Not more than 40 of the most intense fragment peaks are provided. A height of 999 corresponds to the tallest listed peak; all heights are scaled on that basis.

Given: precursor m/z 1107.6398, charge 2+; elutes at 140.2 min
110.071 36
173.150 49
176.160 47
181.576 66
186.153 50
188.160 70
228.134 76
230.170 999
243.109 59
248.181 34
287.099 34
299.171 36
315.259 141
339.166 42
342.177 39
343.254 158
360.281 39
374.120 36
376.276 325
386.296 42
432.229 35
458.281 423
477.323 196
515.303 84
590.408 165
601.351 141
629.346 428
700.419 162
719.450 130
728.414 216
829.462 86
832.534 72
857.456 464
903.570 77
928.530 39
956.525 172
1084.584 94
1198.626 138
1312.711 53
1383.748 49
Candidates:
1) [+229.1629]-LDGNVEVQNIAIELTK[+229.1629] (99%)
Error: -1.0 ppm | Bond coverage: 15 of 15 | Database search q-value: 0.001 | Taxon: Mus musculus
Labelled peaks: y1 at 376.276, y2 at 477.323, y3 at 590.408, y4 at 719.450, y5 at 832.534, y6 at 903.570, b1 at 343.254, b2 at 458.281, b3 at 515.303, b4 at 629.346, b5 at 728.414, b6 at 857.456, b7 at 956.525, b8 at 1084.584, b9 at 1198.626, a1 at 315.259, a4 at 601.351, a5 at 700.419, a6 at 829.462, a7 at 928.530, int VQ at 228.134, int QN at 243.109, int DGN at 287.099, int NIA at 299.171, int VQN at 342.177, cleaved tag at 230.170

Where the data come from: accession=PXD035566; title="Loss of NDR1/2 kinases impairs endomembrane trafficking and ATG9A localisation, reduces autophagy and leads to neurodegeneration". Sample organism: Mus musculus. Experimental condition: strain: C57BL/6J background; material: hippocampus; time: postnatal day 20; extract: total proteome (phospho-enrichment flow-through), high-pH reversed-phase fraction; tmt mix: 5 control and 5 Ndr1/2 double knockout hippocampi; fraction: high-pH fraction 4. The protease used was trypsin. Instrument: Orbitrap Eclipse; fragmentation: HCD.